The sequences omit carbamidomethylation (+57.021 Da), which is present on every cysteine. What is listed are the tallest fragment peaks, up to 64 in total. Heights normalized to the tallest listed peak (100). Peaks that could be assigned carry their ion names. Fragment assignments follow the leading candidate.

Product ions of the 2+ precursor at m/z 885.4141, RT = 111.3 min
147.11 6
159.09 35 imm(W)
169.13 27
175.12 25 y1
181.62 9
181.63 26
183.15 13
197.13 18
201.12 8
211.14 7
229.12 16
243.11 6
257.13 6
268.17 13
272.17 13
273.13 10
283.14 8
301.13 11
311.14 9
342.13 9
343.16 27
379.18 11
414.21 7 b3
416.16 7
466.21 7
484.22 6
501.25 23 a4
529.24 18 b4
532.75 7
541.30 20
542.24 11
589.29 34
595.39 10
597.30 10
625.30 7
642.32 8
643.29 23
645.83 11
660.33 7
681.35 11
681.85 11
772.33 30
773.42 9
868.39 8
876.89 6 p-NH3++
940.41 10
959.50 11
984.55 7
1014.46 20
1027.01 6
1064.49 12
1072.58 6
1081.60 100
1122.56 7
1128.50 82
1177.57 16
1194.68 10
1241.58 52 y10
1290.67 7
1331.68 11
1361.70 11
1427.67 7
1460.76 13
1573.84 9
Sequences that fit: {"[Acetyl]-KGWDAM[Oxidation]EYDEKLAR": 0.40, "K[Acetyl]GWDAM[Oxidation]EYDEKLAR": 0.15}
Neutral mass: 1768.814 Da

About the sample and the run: Organism(s): Cricetulus griseus. Recorded for this sample: strain: CHO-K1GS (non-antibody producing); material: cell pellet; medium: CD FortiCHO with 4 mM L-glutamine; treatment: cycloheximide before harvest; dose: 100 µg/ml for 5 min; time: 96 h (exponential phase). Enzyme used for proteolysis: trypsin. Tandem mass spectra were obtained on Orbitrap Eclipse by means of HCD fragmentation.